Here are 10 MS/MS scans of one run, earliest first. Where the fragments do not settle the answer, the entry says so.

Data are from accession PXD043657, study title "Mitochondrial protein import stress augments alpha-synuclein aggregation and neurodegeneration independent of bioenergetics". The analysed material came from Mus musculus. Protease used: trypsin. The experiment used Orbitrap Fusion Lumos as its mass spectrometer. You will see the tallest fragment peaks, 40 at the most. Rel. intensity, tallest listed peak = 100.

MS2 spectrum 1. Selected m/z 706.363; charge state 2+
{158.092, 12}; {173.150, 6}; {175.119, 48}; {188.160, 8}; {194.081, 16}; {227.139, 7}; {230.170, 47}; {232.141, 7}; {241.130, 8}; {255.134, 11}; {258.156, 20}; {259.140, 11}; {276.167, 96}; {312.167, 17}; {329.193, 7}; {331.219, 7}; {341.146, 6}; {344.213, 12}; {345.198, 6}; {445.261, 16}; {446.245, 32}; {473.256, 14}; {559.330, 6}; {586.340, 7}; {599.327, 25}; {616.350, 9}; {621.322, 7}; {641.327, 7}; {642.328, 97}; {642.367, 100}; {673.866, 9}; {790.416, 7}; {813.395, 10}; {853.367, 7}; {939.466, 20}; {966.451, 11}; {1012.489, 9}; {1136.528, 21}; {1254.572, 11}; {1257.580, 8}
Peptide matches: {"[+229.1629]-NEPQN[+0.9840]AAGAPGR": "high, 90%", "[+229.1629]-NEPQ[+0.9840]NAAGAPGR": "very low, 10%"}
Same sequence; the site is what is uncertain.
Elemental formula: C55[13C]4H95N18[15N]O21 | Explained intensity: 32% | Precursor neutral mass: 1410.711 Da | Order not fixed by the main ion series: P3-N5, A6-G8
Peak identities, taking the likeliest candidate: 158.092 is y1-NH3, 175.119 is y1, 230.170 is tag ion, 232.141 is y2, 312.167 is y3-NH3, 329.193 is y3, 341.146 is internal PQN[+0.9840], 344.213 is b1, 445.261 is a2, 473.256 is b2, 599.327 is y7, 813.395 is b5, 939.466 is y10, 1012.489 is b8

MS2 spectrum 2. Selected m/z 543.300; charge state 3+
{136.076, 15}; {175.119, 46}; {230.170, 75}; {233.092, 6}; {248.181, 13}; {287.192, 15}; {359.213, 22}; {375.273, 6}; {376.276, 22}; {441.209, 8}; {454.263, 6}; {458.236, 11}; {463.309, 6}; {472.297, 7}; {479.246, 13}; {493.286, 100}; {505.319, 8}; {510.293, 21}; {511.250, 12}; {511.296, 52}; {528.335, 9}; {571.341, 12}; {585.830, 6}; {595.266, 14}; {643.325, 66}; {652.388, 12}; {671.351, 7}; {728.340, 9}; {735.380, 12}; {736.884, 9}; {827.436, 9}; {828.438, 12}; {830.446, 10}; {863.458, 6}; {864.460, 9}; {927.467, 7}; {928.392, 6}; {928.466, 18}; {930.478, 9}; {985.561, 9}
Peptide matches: {"[+229.1629]-GPSGDP[+15.9949]GK[+229.1629]PGER": "low, 40%"}
Precursor neutral mass: 1626.878 Da
Peak identities: 175.119 is y1, 230.170 is tag ion, 287.192 is b1, 441.209 is y4-NH3, 458.236 is y4, 493.286 is y7++, 510.293 is b4-H2O, 528.335 is internal P[+15.9949]GK[+229.1629], 585.830 is b8++, 643.325 is b5, 671.351 is y11++, 985.561 is y7

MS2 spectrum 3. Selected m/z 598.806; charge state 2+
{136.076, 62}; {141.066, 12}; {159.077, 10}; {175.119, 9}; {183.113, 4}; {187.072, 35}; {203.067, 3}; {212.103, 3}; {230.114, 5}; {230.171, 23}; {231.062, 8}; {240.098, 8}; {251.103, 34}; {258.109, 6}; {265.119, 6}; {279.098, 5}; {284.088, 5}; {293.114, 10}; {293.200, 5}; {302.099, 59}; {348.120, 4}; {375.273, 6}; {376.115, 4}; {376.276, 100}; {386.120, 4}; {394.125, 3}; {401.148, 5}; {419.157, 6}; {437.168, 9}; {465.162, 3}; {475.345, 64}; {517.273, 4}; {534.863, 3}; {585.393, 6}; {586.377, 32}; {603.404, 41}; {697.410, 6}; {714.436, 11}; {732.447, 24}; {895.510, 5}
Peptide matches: {"ADDYEQVK[+229.1629]": "very high, 99%"}
Elemental formula: C49[13C]4H82N11[15N]O19 | Explained intensity: 89% | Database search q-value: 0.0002 | Precursor neutral mass: 1195.597 Da | Order not fixed by the main ion series: A1-D2
Peak identities: 136.076 is Imm-Y, 159.077 is a2, 187.072 is b2, 203.067 is internal DD-CO, 230.114 is internal EQ-CO, 230.171 is tag ion, 231.062 is internal DD, 240.098 is internal EQ-H2O, 251.103 is internal DY-CO, 258.109 is internal EQ, 265.119 is internal YE-CO, 279.098 is internal DY, 284.088 is b3-H2O, 293.114 is internal YE, 302.099 is b3, 376.276 is y1, 394.125 is internal DDY, 437.168 is a4, 465.162 is b4, 475.345 is y2, 585.393 is y3-H2O, 586.377 is y3-NH3, 603.404 is y3, 714.436 is y4-H2O, 732.447 is y4, 895.510 is y5

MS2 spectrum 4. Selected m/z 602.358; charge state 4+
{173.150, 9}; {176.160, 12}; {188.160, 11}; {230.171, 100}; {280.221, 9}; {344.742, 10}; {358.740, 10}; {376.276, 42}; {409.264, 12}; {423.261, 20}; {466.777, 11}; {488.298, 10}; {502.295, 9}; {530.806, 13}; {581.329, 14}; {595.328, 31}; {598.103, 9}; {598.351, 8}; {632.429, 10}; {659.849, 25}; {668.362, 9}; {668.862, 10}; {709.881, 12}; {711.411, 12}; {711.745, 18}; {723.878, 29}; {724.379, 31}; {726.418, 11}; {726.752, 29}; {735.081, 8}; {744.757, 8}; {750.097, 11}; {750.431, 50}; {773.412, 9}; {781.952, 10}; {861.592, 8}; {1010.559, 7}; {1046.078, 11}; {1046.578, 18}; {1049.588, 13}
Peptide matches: no peptide assigned
Precursor neutral mass: 2405.403 Da

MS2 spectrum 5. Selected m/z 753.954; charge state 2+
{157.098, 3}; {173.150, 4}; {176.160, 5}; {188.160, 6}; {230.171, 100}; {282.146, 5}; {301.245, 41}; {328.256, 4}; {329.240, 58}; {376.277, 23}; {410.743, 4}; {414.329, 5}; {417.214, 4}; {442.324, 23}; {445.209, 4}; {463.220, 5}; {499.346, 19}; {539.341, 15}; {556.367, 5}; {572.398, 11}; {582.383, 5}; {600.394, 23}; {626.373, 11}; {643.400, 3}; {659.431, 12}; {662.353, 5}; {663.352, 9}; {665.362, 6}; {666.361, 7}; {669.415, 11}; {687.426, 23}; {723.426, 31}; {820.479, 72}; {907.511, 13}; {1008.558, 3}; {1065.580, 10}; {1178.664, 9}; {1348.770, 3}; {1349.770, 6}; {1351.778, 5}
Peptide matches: {"[+229.1629]-VLGTSPPSYK[+229.1629]": "very high, 99%"}
Elemental formula: C64[13C]8H117N13[15N]2O19 | Explained intensity: 87% | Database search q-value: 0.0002 | Precursor neutral mass: 1505.893 Da | Cleavage: one end was not made by the enzyme | Order not fixed by the main ion series: none
Peak identities: 230.171 is tag ion, 282.146 is internal SPP, 301.245 is a1, 329.240 is b1, 376.277 is y1, 410.743 is y5++, 414.329 is a2, 442.324 is b2, 445.209 is internal PPSY, 499.346 is b3, 539.341 is y2, 572.398 is a4, 582.383 is b4-H2O, 600.394 is b4, 626.373 is y3, 659.431 is a5, 669.415 is b5-H2O, 687.426 is b5, 723.426 is y4, 820.479 is y5, 907.511 is y6, 1008.558 is y7, 1065.580 is y8, 1178.664 is y9

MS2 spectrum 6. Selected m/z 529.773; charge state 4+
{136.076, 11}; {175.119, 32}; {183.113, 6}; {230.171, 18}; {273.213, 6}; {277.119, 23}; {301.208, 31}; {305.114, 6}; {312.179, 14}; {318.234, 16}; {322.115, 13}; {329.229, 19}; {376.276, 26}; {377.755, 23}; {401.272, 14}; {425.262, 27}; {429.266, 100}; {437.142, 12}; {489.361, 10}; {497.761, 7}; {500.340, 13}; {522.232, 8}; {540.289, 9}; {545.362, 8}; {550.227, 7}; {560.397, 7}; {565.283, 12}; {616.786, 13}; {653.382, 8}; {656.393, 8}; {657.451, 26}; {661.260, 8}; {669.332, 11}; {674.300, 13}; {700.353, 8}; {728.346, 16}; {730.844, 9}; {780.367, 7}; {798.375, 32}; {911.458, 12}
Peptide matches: {"[+229.1629]-AQVQLDSD[-18.0106]HLEEDIHR": "low, 45%", "[+229.1629]-AQVQLDS[-18.0106]DHLEEDIHR": "low, 40%"}
Same sequence; the site is what is uncertain.
Precursor neutral mass: 2115.063 Da
Peak identities, taking the likeliest candidate: 175.119 is y1, 230.171 is tag ion, 273.213 is a1, 301.208 is b1, 312.179 is y2, 322.115 is internal SD[-18.0106]H, 401.272 is a2, 425.262 is y3, 429.266 is b2, 437.142 is internal DSD[-18.0106]H, 500.340 is a3, 540.289 is y4, 616.786 is y10++, 656.393 is b4, 669.332 is y5, 674.300 is y11++, 730.844 is y12++, 780.367 is y6-H2O, 798.375 is y6, 911.458 is y7

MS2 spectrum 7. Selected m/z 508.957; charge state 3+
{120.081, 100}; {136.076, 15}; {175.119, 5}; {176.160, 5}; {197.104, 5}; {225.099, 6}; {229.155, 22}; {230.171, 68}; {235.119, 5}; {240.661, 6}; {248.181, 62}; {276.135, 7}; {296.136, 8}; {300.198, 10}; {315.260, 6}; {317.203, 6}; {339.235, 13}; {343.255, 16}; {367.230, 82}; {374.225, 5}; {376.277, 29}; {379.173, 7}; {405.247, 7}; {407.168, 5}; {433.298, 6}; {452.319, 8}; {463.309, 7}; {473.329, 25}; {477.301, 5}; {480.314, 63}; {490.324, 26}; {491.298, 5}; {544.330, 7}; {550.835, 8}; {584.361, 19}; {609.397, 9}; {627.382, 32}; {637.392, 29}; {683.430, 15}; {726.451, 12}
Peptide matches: {"[+229.1629]-HIFVFQASHPL": "high, 95%"}
Elemental formula: C71[13C]4H110N17[15N]O16 | Explained intensity: 56% | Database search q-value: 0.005 | Precursor neutral mass: 1523.849 Da | Cleavage: one end was not made by the enzyme | Order not fixed by the main ion series: F5-H9, P10-L11
Peak identities: 120.081 is Imm-F, 197.104 is internal SH-CO, 225.099 is internal SH, 229.155 is y2, 230.171 is tag ion, 235.119 is internal HP, 240.661 is b2++, 276.135 is internal FQ, 296.136 is internal ASH, 339.235 is a1, 367.230 is b1, 452.319 is a2, 480.314 is b2, 627.382 is b3, 726.451 is b4

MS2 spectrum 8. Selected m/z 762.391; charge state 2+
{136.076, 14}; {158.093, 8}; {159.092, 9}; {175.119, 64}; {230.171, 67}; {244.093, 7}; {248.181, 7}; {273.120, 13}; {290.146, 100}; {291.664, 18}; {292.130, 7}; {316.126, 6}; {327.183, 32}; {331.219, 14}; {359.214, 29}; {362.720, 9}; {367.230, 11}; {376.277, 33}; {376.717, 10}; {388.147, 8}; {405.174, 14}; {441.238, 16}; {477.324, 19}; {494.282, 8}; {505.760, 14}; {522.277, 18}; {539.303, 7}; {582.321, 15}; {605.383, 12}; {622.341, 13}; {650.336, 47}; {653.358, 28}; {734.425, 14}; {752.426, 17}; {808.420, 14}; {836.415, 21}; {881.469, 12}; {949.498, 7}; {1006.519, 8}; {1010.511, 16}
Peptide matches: {"[+229.1629]-EYQWIGLN[+0.9840]DR": "very high, 99%"}
Elemental formula: C66[13C]4H103N16[15N]O21 | Explained intensity: 61% | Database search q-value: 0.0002 | Precursor neutral mass: 1522.767 Da | Order not fixed by the main ion series: none
Peak identities: 136.076 is Imm-Y, 158.093 is y1-NH3, 159.092 is Imm-W, 175.119 is y1, 230.171 is tag ion, 273.120 is y2-NH3, 290.146 is y2, 292.130 is internal YQ, 331.219 is a1, 359.214 is b1, 388.147 is y3-NH3, 405.174 is y3, 494.282 is a2, 522.277 is b2, 622.341 is a3, 650.336 is b3, 808.420 is a4, 836.415 is b4, 949.498 is b5, 1006.519 is b6

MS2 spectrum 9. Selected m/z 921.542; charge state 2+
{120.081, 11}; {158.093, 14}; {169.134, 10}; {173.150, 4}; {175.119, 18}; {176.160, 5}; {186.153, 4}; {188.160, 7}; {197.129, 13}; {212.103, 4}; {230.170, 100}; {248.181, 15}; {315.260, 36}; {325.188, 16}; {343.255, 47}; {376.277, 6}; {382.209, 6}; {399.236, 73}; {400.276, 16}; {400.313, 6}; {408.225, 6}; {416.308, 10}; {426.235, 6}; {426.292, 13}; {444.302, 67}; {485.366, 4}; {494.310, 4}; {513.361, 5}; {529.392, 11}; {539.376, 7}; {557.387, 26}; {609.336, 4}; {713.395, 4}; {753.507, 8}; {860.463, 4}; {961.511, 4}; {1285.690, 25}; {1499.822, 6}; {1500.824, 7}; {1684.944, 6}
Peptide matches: {"[+229.1629]-ITIPVQTFSNLQ[-17.0265]IR": "moderate, 70%"}
Precursor neutral mass: 1841.069 Da
Peak identities: 120.081 is Imm-F, 158.093 is y1-NH3, 169.134 is internal PV-CO, 175.119 is y1, 197.129 is internal PV, 230.170 is tag ion, 315.260 is a1, 325.188 is internal PVQ, 343.255 is b1, 382.209 is y3-NH3, 399.236 is y3, 416.308 is a2, 426.235 is internal PVQT, 426.292 is b2-H2O, 444.302 is b2, 494.310 is y4-H2O, 529.392 is a3, 539.376 is b3-H2O, 557.387 is b3, 609.336 is y5-NH3, 713.395 is y6, 753.507 is b5, 860.463 is y7, 961.511 is y8, 1285.690 is y11, 1499.822 is y13, 1500.824 is y13 isotope

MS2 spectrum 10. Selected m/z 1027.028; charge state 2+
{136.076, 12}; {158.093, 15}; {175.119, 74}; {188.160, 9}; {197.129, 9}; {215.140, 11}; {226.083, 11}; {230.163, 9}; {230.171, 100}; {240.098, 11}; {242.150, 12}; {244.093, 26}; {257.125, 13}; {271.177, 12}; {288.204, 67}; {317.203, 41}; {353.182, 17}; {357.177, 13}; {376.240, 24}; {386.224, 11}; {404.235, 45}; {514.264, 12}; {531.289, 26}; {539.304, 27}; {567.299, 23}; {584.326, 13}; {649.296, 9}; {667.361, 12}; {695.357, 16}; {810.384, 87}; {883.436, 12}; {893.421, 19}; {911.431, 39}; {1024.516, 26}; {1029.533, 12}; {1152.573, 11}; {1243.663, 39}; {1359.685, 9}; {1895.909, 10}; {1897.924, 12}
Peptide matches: {"[+229.1629]-SSYQDTIQQLENELR": "very high, 99%"}
Elemental formula: C84[13C]4H142N23[15N]O32 | Explained intensity: 89% | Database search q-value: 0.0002 | Precursor neutral mass: 2052.041 Da | Cleavage: one end was not made by the enzyme | Order not fixed by the main ion series: Q9-E11, N12-E13
Peak identities: 136.076 is Imm-Y, 158.093 is y1-NH3, 175.119 is y1, 197.129 is internal TI-H2O, 215.140 is internal TI, 230.171 is tag ion, 242.150 is internal IQ, 244.093 is internal QD, 257.125 is internal QQ, 271.177 is y2-NH3, 288.204 is y2, 317.203 is b1, 357.177 is internal LEN, 376.240 is a2, 386.224 is b2-H2O, 404.235 is b2, 514.264 is y4-NH3, 531.289 is y4, 539.304 is a3, 567.299 is b3, 667.361 is a4, 695.357 is b4, 810.384 is b5, 883.436 is a6, 893.421 is b6-H2O, 911.431 is b6, 1024.516 is b7, 1029.533 is y8, 1152.573 is b8, 1243.663 is y10